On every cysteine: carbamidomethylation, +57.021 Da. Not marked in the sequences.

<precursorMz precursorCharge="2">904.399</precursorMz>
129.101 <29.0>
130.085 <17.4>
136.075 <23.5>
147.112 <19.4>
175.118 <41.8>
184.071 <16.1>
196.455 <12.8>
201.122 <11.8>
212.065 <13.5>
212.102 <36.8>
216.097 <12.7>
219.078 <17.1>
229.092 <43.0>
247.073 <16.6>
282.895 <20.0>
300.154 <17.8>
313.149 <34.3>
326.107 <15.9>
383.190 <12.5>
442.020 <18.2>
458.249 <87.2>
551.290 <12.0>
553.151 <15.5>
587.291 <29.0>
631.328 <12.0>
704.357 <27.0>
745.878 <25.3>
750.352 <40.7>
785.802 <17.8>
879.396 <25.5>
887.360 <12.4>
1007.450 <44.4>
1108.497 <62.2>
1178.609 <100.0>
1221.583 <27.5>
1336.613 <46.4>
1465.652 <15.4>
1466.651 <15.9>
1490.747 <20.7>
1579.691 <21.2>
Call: NNNEDLTQEYEPWR
Confidence: secure
Chemical formula: C77H110N22O29 | Theoretical neutral mass: 1806.7809 Da | Bond coverage: 11 of 13 | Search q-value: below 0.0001 | Protein: NF-kappa-B inhibitor alpha (nfkbiaa, A0A671VM44) | Species: Sparus aurata | Measured neutral mass: 1806.783 Da | Order taken from the database: P12-W13
Identified fragments: 136.075: imm Y | 175.118: y1 | 212.065: b2-NH3 | 229.092: b2 | 326.107: b3-NH3 | 458.249: y3 | 587.291: y4 | 750.352: y5 | 879.396: y6 | 1007.450: y7 | 1108.497: y8 | 1221.583: y9 | 1336.613: y10 | 1465.652: y11 | 1466.651: y11 13C | 1579.691: y12

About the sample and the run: The sample originates from Sparus aurata. Sample conditions: material: skin mucus; treatment: repeated net-handling. The sample was digested using trypsin. Spectra were acquired on Q Exactive.